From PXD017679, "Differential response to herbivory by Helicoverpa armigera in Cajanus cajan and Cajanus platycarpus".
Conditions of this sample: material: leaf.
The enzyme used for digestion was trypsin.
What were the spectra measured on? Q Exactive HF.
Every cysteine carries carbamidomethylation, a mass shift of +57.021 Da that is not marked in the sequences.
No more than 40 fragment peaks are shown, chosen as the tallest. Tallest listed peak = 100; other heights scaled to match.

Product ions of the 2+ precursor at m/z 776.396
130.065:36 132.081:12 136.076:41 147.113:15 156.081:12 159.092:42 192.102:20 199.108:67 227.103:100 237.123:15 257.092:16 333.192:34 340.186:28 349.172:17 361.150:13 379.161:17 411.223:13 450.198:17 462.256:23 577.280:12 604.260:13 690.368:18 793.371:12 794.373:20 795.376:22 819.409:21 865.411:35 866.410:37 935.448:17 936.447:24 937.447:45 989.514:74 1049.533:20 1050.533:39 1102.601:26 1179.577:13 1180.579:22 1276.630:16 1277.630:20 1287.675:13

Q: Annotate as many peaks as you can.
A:
147.113: y1 +K
349.172: y3 +SD
462.256: y4 +L
577.280: y5 +D
690.368: y6 +L
819.409: y7 +E
989.514: y9 +GL
1102.601: y10 +L
1287.675: y12 +NA
379.161: b3 +YTN
450.198: b4 +A
361.150: b3-18
237.123: a2
136.076: imm. Y

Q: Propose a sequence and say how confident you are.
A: YTNALGLELDLSDK - 99%

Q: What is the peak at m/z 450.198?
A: At m/z 450.198: b4, corresponding to the first 4 residues (YTNA), charge 1+.

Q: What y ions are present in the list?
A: y1, y3, y4, y5, y6, y7, y9, y10 and y12.

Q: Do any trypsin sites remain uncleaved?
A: No site was missed.

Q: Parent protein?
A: Glutaredoxin-dependent peroxiredoxin (KK1_013272, A0A151TIT0), residues 108 to 121.